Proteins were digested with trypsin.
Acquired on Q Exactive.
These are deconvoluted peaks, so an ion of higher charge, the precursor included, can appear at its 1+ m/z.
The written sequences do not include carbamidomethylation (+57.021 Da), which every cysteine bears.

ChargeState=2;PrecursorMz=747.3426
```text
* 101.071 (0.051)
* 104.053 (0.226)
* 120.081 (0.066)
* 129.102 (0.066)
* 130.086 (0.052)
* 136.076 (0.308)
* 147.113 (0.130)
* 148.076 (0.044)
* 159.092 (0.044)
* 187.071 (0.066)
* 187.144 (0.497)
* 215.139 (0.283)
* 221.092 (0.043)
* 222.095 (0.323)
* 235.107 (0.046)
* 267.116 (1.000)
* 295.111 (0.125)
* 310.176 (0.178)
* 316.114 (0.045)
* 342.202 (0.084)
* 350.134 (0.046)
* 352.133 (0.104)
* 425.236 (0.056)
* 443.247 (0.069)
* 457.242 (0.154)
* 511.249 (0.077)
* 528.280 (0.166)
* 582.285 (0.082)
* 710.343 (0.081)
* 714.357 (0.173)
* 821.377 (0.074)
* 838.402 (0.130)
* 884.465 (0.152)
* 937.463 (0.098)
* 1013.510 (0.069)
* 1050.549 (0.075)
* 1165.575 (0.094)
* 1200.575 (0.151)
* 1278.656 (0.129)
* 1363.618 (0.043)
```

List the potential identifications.
MYGEEGLWAFYK (confident)

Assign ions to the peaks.
mz,ion
267.12,a2
136.08,Y immonium
104.05,M immonium
310.18,y2
714.36,y5
528.28,y4
457.24,y3
884.47,y7
147.11,y1
295.11,b2
352.13,b3
1013.51,y8
120.08,F immonium
129.10,y1-H2O
187.07,internal-GE
130.09,y1-NH3
350.13,internal-YGE
316.11,internal-GEE
159.09,W immonium
221.09,internal-YG